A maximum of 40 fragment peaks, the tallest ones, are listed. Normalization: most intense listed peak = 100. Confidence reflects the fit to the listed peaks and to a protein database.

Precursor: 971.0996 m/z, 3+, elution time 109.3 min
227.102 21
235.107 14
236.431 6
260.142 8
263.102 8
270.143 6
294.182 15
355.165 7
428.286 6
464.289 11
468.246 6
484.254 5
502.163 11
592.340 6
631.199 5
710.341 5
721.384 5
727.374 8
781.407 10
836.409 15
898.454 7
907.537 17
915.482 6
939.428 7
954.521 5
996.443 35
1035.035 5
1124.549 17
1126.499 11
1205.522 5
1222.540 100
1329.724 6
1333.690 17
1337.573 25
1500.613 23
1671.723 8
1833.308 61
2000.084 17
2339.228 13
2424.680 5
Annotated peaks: none
ID: no confident match
Observed mass: 2910.277 Da

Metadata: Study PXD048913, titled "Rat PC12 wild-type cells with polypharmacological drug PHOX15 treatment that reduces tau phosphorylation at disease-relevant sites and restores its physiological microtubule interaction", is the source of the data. Sample from Rattus norvegicus. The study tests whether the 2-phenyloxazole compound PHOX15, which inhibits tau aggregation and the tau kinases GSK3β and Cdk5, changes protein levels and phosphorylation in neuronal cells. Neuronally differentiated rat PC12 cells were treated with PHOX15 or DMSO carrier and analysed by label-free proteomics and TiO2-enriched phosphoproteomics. Proteins were proteolysed with trypsin. Recorded on Q Exactive.